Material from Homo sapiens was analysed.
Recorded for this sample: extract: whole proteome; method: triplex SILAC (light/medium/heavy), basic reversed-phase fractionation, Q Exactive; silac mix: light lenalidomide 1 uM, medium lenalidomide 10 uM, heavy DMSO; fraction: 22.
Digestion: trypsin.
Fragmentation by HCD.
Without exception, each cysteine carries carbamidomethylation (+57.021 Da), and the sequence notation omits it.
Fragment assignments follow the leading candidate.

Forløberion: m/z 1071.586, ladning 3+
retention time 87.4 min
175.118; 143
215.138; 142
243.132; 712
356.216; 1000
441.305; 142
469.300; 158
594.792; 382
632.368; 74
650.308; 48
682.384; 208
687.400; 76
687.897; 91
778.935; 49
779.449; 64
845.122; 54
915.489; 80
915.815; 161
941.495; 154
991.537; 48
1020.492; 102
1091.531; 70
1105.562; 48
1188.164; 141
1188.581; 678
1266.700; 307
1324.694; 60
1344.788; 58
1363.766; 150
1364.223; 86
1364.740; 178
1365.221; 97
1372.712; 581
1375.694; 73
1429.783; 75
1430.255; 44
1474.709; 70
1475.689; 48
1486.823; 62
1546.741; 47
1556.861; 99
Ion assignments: y1 +R at 175.12; y5 at 632.37; y9 at 1020.49; y10 +A at 1091.53; y11 +P at 1188.58; y11²⁺ at 594.79; y14 +TGQ at 1474.71; y24²⁺ at 1266.70; y26²⁺ +PD at 1372.71; b2 +LE at 243.13; b3 +L at 356.22; b4 +L at 469.30; b12 at 1344.79; y12-NH3²⁺ at 650.31; y26-NH3²⁺ at 1364.22; a2 at 215.14; a4 at 441.31
Peptide candidates:
#1 LELLPDPLLRPSPLLATGQPAGSEDLTKDR	probable
PTMs: none | Formula: C142H238N38O46 | Share of listed intensity explained: 69% | Protein's organism: Homo sapiens | Precursor neutral mass: 3211.736 Da | Order not shown by the fragments: L1-E2, P5-D6, P7-S12, P13-A16, T17-Q19, G22-D25, L26-D29